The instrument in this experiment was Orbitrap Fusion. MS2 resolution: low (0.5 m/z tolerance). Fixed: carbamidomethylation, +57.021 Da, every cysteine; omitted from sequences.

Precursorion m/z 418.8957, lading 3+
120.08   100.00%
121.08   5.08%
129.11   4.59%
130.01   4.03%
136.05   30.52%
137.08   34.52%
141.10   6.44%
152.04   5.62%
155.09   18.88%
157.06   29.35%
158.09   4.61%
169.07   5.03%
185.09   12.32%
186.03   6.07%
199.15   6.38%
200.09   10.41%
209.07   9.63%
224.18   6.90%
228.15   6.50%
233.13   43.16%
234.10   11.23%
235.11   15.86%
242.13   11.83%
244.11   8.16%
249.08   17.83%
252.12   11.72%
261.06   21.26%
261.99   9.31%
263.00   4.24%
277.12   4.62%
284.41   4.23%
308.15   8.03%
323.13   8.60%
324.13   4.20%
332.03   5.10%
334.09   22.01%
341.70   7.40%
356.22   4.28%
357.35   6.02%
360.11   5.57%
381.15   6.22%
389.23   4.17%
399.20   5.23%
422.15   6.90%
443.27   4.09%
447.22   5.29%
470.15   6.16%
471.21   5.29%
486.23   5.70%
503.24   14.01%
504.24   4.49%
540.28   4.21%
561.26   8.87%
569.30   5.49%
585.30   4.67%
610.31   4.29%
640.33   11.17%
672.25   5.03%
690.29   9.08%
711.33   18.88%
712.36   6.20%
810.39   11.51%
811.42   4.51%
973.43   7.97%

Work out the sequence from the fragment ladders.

The precursor appears at m/z 418.8957 with charge 3+; its neutral mass is 1253.665 Da.

y series, read from the C-terminus, starting from water plus a proton (19.018):
y? 155.09: +136.07 = residues left unassigned
y? 242.13: +87.04 = S
y? 389.23: +147.10 = F
y? 503.24: +114.01 = N
y? 640.33: +137.09 = H
y? 711.33: +71.00 = A
y? 810.39: +99.06 = V
y? 973.43: +163.04 = Y
Difference between MH+ and the last y ion: 281.24 = residues left unassigned

Together the steps give (281.24 Da)YVAHNFS(136.07 Da), with each open stretch written as its mass.

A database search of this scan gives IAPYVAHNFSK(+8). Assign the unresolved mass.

IAP accounts for the 281.24 gap (calc. 281.174).
K(+8) accounts for the 136.07 gap (calc. 136.109).
The whole peptide comes to 1253.665 Da, against 1253.665 measured.

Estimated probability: 99%
Fragment assignments: 120.08 (imm F) | 136.05 (imm Y) | 137.08 (y1-H2O) | 155.09 (y1) | 157.06 (a2) | 185.09 (b2) | 224.18 (y2-H2O) | 242.13 (y2) | 252.12 (y4++) | 308.15 (b6++) | 356.22 (y6++) | 389.23 (y3) | 486.23 (y4-NH3) | 503.24 (y4) | 504.24 (y4 isotope) | 640.33 (y5) | 711.33 (y6) | 712.36 (y6 isotope) | 810.39 (y7) | 811.42 (y7 isotope) | 973.43 (y8)